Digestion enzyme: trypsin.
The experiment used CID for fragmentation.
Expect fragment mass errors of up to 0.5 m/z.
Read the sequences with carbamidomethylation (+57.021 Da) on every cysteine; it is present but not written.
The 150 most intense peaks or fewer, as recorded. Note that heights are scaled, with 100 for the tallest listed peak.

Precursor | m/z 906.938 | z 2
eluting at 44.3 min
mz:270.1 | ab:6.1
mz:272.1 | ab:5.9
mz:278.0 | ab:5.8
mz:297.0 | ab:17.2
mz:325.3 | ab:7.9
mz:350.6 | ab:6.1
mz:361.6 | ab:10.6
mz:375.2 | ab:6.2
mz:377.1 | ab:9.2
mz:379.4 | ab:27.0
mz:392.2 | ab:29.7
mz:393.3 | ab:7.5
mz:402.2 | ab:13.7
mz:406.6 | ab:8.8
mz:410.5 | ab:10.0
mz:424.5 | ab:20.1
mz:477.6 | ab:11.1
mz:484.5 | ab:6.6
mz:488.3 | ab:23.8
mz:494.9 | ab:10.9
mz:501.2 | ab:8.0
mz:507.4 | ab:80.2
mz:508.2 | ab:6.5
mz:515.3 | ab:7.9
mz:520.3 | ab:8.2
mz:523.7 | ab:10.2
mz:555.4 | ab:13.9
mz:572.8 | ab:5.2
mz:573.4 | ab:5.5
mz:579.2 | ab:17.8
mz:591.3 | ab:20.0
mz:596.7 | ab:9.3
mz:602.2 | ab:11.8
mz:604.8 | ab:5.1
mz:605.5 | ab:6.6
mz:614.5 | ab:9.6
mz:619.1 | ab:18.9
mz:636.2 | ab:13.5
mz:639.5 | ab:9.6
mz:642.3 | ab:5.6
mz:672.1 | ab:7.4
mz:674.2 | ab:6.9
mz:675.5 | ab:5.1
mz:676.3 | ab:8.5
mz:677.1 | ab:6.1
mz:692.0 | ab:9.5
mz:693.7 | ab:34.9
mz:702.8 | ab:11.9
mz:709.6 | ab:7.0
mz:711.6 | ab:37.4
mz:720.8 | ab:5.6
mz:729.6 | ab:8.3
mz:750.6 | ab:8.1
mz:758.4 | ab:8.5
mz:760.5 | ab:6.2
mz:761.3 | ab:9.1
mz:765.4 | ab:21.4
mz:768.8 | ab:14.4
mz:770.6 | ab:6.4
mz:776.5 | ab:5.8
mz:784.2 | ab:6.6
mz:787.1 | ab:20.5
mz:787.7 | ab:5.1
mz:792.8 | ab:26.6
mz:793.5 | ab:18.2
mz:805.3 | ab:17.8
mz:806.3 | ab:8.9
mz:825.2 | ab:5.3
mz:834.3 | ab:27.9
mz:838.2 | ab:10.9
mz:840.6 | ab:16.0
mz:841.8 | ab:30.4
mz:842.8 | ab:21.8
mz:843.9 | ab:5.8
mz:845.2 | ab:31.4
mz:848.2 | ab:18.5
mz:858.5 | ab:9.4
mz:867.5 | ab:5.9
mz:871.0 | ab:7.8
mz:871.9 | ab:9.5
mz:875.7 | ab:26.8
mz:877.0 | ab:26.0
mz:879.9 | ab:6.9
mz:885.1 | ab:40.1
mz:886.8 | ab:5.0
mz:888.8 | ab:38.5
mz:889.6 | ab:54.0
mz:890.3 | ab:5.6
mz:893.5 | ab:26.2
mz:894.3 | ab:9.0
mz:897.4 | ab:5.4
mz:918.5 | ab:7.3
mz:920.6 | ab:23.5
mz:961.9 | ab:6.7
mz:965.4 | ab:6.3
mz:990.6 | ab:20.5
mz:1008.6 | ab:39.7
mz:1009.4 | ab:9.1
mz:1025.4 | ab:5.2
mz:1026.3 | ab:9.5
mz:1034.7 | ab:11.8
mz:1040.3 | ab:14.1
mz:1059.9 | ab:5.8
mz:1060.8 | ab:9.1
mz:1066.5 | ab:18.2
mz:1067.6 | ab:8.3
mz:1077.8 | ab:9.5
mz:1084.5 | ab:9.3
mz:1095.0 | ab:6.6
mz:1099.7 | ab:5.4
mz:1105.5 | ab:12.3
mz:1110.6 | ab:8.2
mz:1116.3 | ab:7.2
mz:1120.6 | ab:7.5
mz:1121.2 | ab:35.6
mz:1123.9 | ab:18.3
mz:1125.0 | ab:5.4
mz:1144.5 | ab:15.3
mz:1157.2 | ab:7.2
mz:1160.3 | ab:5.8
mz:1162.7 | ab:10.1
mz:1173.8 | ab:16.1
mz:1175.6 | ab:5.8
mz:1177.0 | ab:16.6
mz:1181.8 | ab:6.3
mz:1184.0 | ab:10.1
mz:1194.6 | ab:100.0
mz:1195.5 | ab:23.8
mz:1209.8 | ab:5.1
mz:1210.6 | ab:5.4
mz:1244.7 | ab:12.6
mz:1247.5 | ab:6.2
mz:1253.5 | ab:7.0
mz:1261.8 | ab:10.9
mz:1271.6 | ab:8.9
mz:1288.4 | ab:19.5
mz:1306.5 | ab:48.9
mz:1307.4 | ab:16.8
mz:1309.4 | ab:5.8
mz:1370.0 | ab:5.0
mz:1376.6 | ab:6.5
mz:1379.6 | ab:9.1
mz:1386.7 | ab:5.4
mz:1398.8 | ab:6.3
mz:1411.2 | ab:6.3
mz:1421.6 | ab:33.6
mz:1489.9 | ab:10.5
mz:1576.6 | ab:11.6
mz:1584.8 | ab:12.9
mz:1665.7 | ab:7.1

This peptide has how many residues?
16 residues in total.

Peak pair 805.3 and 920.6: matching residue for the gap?
A difference of 115.3 is observed; it matches aspartate (D), residue mass 115.0.

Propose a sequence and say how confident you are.
MPYNIADDSLADFGRK
Conf.: secure, 99%

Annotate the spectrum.
1194.6 (y11); 507.4 (y4); 1306.5 (b12); 1008.6 (y9); 711.6 (y13 2+); 693.7 (y6); 1421.6 (y13); 841.8 (y15 2+); 392.2 (b3); 893.5 (y8); 488.3 (b4-H2O); 1195.5 (y11 isotope); 920.6 (b8); 591.3 (a5); 805.3 (b7); 1307.4 (b12 isotope); 1584.8 (y14); 602.2 (b5-NH3); 1009.4 (y9 isotope); 894.3 (y8 isotope); 806.3 (b7 isotope); 676.3 (y6-NH3); 393.3 (b3 isotope); 1120.6 (b10); 605.5 (y5-NH3); 675.5 (y6-H2O)

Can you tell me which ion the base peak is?
m/z 1194.6, ion y11, the last 11 residues (ADDSLADFGRK), charge 1+.

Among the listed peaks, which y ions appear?
y4, y6, y8, y9, y11, y13, y14 and y15.

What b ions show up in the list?
b3, b7, b8, b10 and b12.

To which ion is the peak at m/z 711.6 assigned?
mz=711.6; ion=y13 2+; description=the last 13 residues (NIADDSLADFGRK), charge 2+